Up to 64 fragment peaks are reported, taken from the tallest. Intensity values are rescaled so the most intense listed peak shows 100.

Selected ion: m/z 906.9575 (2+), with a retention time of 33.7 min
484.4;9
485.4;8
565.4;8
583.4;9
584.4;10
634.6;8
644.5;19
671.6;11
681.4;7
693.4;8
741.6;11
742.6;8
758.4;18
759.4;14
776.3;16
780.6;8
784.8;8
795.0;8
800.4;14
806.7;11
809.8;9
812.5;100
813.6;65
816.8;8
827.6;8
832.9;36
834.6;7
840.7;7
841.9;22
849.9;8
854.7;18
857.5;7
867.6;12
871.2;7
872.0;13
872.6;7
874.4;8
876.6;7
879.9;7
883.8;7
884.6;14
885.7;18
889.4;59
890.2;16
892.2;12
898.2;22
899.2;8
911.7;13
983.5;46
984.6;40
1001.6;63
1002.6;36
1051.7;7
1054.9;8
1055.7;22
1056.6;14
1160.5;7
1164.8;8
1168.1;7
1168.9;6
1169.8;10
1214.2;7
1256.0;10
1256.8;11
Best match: GLEEESLGSVPAPAC[+57.0215]ALL
Reliability: 0.90
Elemental formula: C78H129N19O28S | Theoretical neutral mass: 1811.8975 Da | Cleavages seen: 4 of 17 | Organism: Homo sapiens | Observed mass: 1811.900 Da
Fragment annotation:
484.4;9 ?
485.4;8 ?
565.4;8 ?
583.4;9 ?
584.4;10 ?
634.6;8 ?
644.5;19 y6
671.6;11 ?
681.4;7 ?
693.4;8 ?
741.6;11 ?
742.6;8 ?
758.4;18 b7
759.4;14 ?
776.3;16 ?
780.6;8 ?
784.8;8 ?
795.0;8 ?
800.4;14 ?
806.7;11 ?
809.8;9 ?
812.5;100 y8
813.6;65 y8 isotope
816.8;8 ?
827.6;8 ?
832.9;36 ?
834.6;7 ?
840.7;7 ?
841.9;22 ?
849.9;8 ?
854.7;18 ?
857.5;7 ?
867.6;12 ?
871.2;7 ?
872.0;13 ?
872.6;7 ?
874.4;8 ?
876.6;7 ?
879.9;7 ?
883.8;7 ?
884.6;14 b9-H2O
885.7;18 ?
889.4;59 ?
890.2;16 ?
892.2;12 ?
898.2;22 parent-H2O++
899.2;8 ?
911.7;13 y9
983.5;46 b10-H2O
984.6;40 ?
1001.6;63 b10
1002.6;36 b10 isotope
1051.7;7 ?
1054.9;8 ?
1055.7;22 y11
1056.6;14 y11 isotope
1160.5;7 ?
1164.8;8 ?
1168.1;7 ?
1168.9;6 ?
1169.8;10 b12
1214.2;7 ?
1256.0;10 ?
1256.8;11 ?

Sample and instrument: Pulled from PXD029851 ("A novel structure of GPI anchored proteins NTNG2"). The sample under study is from Homo sapiens. HA-NTNG2 expressed in Expi293F cells, released by PI-PLC, affinity-purified, SDS-PAGE, in-gel chymotrypsin digestion; nano reversed-phase C18 LC-MS/MS on LTQ Orbitrap Velos. The protease used was chymotrypsin. Instrument | LTQ Orbitrap Velos. Fragment masses are of low resolution, good to about 0.5 m/z.